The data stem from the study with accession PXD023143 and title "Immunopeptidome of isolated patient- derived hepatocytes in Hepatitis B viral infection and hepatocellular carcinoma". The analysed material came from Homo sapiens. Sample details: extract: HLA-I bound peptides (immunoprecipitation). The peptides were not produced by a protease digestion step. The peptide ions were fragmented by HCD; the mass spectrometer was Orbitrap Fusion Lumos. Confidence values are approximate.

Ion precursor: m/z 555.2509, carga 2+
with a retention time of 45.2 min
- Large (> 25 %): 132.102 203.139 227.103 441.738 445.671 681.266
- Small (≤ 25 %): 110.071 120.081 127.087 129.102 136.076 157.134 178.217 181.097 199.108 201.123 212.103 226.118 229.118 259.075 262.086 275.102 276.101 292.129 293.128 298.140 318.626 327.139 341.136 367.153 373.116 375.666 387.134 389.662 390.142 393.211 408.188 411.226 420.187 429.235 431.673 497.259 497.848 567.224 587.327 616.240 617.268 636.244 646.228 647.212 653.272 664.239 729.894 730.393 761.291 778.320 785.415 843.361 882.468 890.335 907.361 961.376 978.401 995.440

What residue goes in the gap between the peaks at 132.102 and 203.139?
The separation is 71.037, consistent with alanine (A) at residue mass 71.037.

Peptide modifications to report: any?
Yes, as follows: oxidation on M4.

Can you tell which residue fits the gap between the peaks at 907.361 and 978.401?
For a gap of 71.040, the match is alanine (A), with residue mass 71.037.

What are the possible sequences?
YQQM[Oxidation]NPEAL
Assignment confidence: 0.99

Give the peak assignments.
132.102 -> y(1), 136.076 -> imm(Y), 199.108 -> internal PE-CO, 203.139 -> y(2), 212.103 -> internal NP, 227.103 -> internal PE, 262.086 -> internal M[Oxidation]N, 275.102 -> b(2)-NH3, 276.101 -> internal QM[Oxidation], 292.129 -> b(2), 298.140 -> internal PEA, 390.142 -> internal QM[Oxidation]N, 411.226 -> y(4)-H2O, 420.187 -> b(3), 429.235 -> y(4), 567.224 -> b(4), 617.268 -> b(5)-CH4SO, 653.272 -> a(5), 664.239 -> b(5)-NH3, 681.266 -> b(5), 761.291 -> b(6)-NH3, 778.320 -> b(6), 843.361 -> b(7)-CH4SO, 890.335 -> b(7)-NH3, 907.361 -> b(7), 961.376 -> b(8)-NH3, 978.401 -> b(8)